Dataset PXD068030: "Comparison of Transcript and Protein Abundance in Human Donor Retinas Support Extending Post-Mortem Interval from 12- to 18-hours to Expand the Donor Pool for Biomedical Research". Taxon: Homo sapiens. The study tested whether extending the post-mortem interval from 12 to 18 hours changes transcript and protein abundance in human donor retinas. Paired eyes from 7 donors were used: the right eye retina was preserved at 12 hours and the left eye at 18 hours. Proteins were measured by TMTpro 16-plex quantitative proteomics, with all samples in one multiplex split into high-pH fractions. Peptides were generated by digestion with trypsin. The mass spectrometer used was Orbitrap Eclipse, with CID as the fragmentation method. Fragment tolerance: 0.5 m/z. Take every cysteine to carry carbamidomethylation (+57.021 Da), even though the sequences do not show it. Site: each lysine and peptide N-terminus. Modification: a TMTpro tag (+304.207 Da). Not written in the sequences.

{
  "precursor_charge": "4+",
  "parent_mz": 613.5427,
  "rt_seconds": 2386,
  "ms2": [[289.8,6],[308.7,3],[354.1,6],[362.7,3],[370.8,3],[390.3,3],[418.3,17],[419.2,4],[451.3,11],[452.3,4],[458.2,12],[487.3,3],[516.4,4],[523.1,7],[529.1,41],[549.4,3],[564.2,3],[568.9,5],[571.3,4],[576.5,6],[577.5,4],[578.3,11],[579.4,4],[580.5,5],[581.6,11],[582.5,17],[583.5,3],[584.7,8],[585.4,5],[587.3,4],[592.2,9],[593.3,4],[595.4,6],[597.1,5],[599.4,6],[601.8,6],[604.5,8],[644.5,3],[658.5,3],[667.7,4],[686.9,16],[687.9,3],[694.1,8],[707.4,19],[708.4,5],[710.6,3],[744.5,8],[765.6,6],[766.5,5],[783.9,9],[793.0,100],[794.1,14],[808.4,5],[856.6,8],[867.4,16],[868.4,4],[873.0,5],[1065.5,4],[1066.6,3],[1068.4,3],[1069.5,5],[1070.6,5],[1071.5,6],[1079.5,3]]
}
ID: ICECPDGFHGPHCEK - near certain
Formula: C92[13C]14H161N25[15N]4O31S3; Share of listed intensity explained: 59%; Backbone bonds with an ion: 9 of 14; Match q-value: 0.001; From protein: Wnt inhibitory factor 1 (WIF1, Q9Y5W5); Organism: Homo sapiens; Measured neutral mass: 2450.142 Da; Order not fixed by the main ion series: G7-H12
Ions assigned: 451.3 [y1], 580.5 [y2], 686.9 [y9++], 458.2 [y9+++], 744.5 [y10++], 793.0 [y11++], 529.1 [y11+++], 873.0 [y12++], 582.5 [y12+++], 418.3 [b1], 578.3 [b2], 707.4 [b3], 867.4 [b4], 1079.5 [b6], 856.6 [b12++], 783.9 [y11-H2O++], 419.2 [b1 isotope], 452.3 [y1 isotope], 579.4 [b2 isotope], 708.4 [b3 isotope], 868.4 [b4 isotope]